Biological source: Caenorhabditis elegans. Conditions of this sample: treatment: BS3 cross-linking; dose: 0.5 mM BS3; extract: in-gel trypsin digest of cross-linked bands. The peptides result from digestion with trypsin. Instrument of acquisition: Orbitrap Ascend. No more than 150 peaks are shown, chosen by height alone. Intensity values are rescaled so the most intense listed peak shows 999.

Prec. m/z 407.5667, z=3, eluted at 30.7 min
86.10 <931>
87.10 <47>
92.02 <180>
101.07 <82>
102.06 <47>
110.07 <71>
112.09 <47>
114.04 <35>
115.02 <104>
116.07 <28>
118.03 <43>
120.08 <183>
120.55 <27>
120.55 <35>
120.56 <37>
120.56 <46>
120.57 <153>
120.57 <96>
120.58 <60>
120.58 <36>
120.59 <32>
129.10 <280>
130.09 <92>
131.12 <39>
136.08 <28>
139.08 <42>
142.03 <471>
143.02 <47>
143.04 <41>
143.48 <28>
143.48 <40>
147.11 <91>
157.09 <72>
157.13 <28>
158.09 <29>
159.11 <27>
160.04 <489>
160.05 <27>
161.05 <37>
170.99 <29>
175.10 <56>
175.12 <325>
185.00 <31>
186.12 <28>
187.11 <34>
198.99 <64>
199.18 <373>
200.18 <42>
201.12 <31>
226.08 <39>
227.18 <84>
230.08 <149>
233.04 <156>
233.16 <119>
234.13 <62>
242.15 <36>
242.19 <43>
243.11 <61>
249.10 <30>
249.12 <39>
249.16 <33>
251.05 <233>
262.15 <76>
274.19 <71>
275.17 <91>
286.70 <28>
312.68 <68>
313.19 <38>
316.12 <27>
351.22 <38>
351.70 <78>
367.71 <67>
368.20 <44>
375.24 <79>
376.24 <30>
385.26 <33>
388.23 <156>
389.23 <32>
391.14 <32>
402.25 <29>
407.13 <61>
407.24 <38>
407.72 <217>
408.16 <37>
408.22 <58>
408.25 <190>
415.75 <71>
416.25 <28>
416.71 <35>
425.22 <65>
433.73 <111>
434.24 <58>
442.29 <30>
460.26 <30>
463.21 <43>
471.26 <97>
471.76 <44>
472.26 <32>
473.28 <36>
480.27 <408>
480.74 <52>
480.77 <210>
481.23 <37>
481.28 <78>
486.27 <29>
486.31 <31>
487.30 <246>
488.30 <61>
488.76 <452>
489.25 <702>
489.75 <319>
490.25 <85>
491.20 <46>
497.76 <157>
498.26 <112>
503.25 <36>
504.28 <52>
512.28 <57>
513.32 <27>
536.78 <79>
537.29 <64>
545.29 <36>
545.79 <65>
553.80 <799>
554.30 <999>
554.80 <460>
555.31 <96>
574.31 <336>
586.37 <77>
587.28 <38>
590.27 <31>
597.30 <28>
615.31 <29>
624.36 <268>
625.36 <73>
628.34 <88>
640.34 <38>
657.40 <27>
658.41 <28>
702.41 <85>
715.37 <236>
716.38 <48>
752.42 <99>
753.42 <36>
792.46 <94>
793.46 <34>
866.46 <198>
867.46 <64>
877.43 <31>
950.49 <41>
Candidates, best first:
1) LLQNQHVNVR	very strong
Chemical formula: C52H89N19O15 | Mass error: -0.2 ppm | Intensity explained: 41% | Cleavages seen: 9 of 9 | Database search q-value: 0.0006 | Protein: Condensin complex subunit 1 (dpy-28, Q9U2M1) | Location: 386-395 | Stretches of unproven order: none
Identified fragments: 86.10 L/I immonium | 87.10 L/I immonium 13C | 101.07 Q immonium | 110.07 H immonium | 112.09 R-NH3 immonium | 158.09 y1-NH3 | 175.12 y1 | 199.18 a2 | 200.18 a2 13C | 227.18 b2 | 274.19 y2 | 312.68 y5^2 | 313.19 internal VNV | 368.20 y6-NH3^2 | 388.23 y3 | 389.23 y3 13C | 425.22 y7-NH3^2 | 433.73 y7^2 | 434.24 y7^2 13C | 487.30 y4 | 488.30 y4 13C | 489.25 y8-NH3^2 | 489.75 y8-NH3^2 13C | 490.25 y8-NH3^2 13C2 | 497.76 y8^2 | 498.26 y8^2 13C | 545.79 y9-NH3^2 | 554.30 y9^2 | 554.80 y9^2 13C | 555.31 y9^2 13C2 | 624.36 y5 | 625.36 y5 13C | 752.42 y6 | 753.42 y6 13C | 866.46 y7 | 867.46 y7 13C